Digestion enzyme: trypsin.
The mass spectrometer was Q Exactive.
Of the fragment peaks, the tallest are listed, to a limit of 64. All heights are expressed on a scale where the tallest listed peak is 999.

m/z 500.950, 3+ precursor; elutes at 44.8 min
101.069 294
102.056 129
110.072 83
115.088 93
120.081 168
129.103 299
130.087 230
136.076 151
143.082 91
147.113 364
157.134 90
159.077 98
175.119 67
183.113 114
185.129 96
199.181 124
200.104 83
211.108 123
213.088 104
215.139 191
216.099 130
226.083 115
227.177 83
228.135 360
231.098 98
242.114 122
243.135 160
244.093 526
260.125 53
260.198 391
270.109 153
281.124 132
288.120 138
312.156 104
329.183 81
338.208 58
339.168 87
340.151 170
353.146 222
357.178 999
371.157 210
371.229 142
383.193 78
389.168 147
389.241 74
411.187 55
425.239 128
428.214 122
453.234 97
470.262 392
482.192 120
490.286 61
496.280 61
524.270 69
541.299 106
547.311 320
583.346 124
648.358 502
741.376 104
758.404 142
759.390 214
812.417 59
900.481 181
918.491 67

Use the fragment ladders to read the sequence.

Precursor (3+) at m/z 500.950: neutral mass 1499.828 Da.

y series from the C-terminal end, starting value H2O + H+ (19.018):
y1 147.113: +128.095 = K
y2 260.198: +113.085 = L/I
y3 389.241: +129.043 = E
y4 490.286: +101.045 = T
y5 547.311: +57.025 = G
y6 648.358: +101.047 = T
y ion 918.491: +270.133 = a gap that could be N + R
MH+ - last y ion: 582.34 = an open gap

b ions read from the N-terminal end; the starting point is a proton (1.007):
b2 228.135: +227.128 = a gap that could be A + R, or L/I + N, or Q + V
b3 357.178: +129.043 = E
b4 470.262: +113.084 = L/I
b5 583.346: +113.084 = L/I

From these steps alone: [gap 227.128]ELL[gap 270.133]TGTELK. L stands for leucine or isoleucine, which have the same mass.

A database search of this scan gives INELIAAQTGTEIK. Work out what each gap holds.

IN accounts for the 227.128 gap (calc. 227.127).
AAQ accounts for the 270.133 gap (calc. 270.133).
Whole peptide: calculated 1499.820 Da, measured 1499.828.

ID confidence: 99%
Assigned peaks: 357.178 b3, 244.093 int. NE, 648.358 y6, 470.262 b4, 260.198 y2, 147.113 y1, 228.135 b2, 547.311 y5, 129.103 y1-H2O, 130.087 y1-NH3, 759.390 y7-NH3, 215.139 int. EL-CO, 900.481 y9-H2O, 340.151 b3-NH3, 243.135 int. EL, 270.109 int. GTE-H2O, 389.168 int. TGTE, 758.404 y7-H2O, 371.229 y3-H2O, 288.120 int. GTE, 216.099 int. NE-CO, 102.056 imm(E), 425.239 y12³⁺, 199.181 int. LI-CO, 583.346 b5, 211.108 b2-NH3, 242.114 int. TGT-H2O, 226.083 int. NE-H2O, 213.088 int. TE-H2O, 231.098 int. TE, 159.077 int. TG, 453.234 b4-NH3, 185.129 int. IA, 115.088 int. AA-CO, 143.082 int. AA, 157.134 int. IA-CO, 339.168 b3-H2O, 200.104 int. AQ, 227.177 int. LI, 329.183 a3, 389.241 y3, 918.491 y9, 490.286 y4, 260.125 int. TGT